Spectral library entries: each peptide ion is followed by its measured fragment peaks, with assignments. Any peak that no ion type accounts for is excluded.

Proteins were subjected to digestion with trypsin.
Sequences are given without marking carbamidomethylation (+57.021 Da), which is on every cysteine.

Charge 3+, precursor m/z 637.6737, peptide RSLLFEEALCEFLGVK
147.113 ... 116 (y1)
277.117 ... 124 (int. FE)
290.080 ... 126 (int. CE)
303.203 ... 531 (y3)
470.309 ... 660 (b4)
563.355 ... 212 (y5)
589.382 ... 176 (a5)
617.380 ... 230 (b5)
692.391 ... 278 (y6)
746.420 ... 532 (b6)
852.425 ... 961 (y7)
875.471 ... 999 (b7)
946.505 ... 605 (b8)
965.512 ... 230 (y8)
1036.553 ... 184 (y9)
Match confidence: high, 99%

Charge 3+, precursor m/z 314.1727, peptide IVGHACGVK
72.081 ... 254 (imm. V)
74.060 ... 21 (y1^2)
84.081 ... 225 (imm. K-17)
86.097 ... 999 (imm. L/I)
110.071 ... 181 (imm. H)
129.102 ... 202 (y1-18)
130.086 ... 167 (y1-17)
147.113 ... 222 (y1)
157.097 ... 21 (int. VG)
167.093 ... 64 (int. GH-28)
185.165 ... 83 (a2)
195.088 ... 112 (int. GH)
209.104 ... 25 (int. HA)
246.182 ... 18 (y2)
266.125 ... 33 (int. GHA)
289.095 ... 32 (int. ACG)
294.156 ... 42 (int. VGH)
303.202 ... 26 (y3)
336.168 ... 169 (y6^2)
364.680 ... 164 (y7^2)
414.214 ... 40 (y8^2)
426.158 ... 24 (int. GHAC)
463.233 ... 26 (y4)
534.271 ... 136 (y5)
728.352 ... 31 (y7)
Match confidence: high, 99%